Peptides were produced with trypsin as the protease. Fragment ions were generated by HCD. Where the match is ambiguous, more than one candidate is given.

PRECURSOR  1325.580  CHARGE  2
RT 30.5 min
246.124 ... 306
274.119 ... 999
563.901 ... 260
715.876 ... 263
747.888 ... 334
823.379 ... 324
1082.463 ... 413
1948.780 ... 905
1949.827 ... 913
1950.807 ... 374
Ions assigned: 823.38 y6, 1082.46 y9, 1948.78 y17, 274.12 b2, 246.12 a2
Best candidate: SWTDVLPEFGGDTYGSDNFMQQR (60%); else another sequence or form (40%)